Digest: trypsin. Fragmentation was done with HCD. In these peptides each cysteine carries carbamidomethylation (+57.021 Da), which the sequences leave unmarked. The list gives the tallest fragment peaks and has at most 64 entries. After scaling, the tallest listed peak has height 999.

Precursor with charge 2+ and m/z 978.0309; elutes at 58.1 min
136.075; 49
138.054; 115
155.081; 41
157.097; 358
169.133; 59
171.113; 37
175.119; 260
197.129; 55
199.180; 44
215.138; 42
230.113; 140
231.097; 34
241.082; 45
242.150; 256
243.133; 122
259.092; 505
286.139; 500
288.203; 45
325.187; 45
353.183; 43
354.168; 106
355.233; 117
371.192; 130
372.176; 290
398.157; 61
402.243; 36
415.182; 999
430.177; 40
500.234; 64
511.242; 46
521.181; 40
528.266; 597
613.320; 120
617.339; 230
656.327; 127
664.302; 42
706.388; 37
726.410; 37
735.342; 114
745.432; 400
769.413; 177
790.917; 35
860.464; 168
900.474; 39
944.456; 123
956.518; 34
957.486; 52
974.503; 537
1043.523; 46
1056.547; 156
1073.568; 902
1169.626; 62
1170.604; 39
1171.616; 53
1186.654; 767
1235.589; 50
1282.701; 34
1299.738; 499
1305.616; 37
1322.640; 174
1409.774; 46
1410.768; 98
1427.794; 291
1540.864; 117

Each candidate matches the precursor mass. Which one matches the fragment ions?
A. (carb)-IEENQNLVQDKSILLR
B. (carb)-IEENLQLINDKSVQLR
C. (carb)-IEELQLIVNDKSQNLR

Candidate C, (carb)-IEELQLIVNDKSQNLR. In terms of matched b and y ions, the counts are 6 for A, 6 for B and 17 for C.

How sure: near certain, 99%
Peak assignments: y1 +R = 175.119, y2 +L = 288.203, y3 +N = 402.243, y5 +SQ = 617.339, y6 +K = 745.432, y7 +D = 860.464, y8 +N = 974.503, y9 +V = 1073.568, y10 +I = 1186.654, y11 +L = 1299.738, y12 +Q = 1427.794, b1 +(carb)-I = 157.097, b2 +E = 286.139, b3 +E = 415.182, b4 +L = 528.266, b5 +Q = 656.327, b6 +L = 769.413, y9-NH3 = 1056.547, y10-NH3 = 1169.626, y11-NH3 = 1282.701, y12-H2O = 1409.774, y12-NH3 = 1410.768, int. EL-CO = 215.138, int. EE-CO = 231.097, int. EE-H2O = 241.082, int. LQ = 242.150, int. EL = 243.133, int. EE = 259.092, int. ELQ-H2O = 353.183, int. EEL-H2O = 354.168, int. LQL = 355.233, int. ELQ = 371.192, int. EEL = 372.176, int. EELQ = 500.234